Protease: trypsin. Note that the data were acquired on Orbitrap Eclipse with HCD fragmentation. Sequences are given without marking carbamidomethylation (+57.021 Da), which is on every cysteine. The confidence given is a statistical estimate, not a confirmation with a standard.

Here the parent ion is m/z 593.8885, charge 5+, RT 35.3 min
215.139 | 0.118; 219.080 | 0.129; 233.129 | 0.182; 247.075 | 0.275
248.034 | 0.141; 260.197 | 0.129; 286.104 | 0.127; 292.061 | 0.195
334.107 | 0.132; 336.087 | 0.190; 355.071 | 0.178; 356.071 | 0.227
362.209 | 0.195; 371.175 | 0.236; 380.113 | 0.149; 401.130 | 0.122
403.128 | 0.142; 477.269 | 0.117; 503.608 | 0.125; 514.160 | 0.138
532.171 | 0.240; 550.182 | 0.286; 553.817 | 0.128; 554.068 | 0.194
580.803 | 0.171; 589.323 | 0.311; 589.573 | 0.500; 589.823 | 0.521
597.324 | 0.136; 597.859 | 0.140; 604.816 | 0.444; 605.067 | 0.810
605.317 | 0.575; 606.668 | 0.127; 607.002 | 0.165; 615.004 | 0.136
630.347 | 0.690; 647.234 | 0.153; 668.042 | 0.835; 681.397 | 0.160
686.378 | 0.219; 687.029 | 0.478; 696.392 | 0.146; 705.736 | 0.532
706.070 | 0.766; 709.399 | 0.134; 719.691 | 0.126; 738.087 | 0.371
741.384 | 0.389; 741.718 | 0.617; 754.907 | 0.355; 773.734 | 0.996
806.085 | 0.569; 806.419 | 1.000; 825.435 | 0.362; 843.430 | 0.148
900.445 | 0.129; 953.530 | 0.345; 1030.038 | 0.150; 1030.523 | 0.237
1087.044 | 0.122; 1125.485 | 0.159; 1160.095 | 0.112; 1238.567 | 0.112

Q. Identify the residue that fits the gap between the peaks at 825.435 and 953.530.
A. Observed difference: 128.095. Matching residue: lysine (K). Residue mass: 128.095.

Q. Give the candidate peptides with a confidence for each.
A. MDSSEPPYSEARYEEIKKEVSSYIK (high)

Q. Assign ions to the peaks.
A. 806.419: y20+++ iso1; 773.734: y19+++; 741.718: y18+++ iso1; 806.085: y20+++; 687.029: y17+++; 741.384: y18+++; 825.435: y7; 953.530: y8; 550.182: b5; 247.075: b2; 532.171: b5-H2O; 647.234: b6; 1030.038: y17++; 696.392: y6; 403.128: b4-H2O; 597.859: y10++; 597.324: y5; 615.004: y15+++; 334.107: b3; 260.197: y2; 219.080: a2; 477.269: y8++; 1160.095: y19++

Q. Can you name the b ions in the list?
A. b2, b3, b5 and b6.

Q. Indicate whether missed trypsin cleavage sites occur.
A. 3 skipped, after R12, K17 and K18.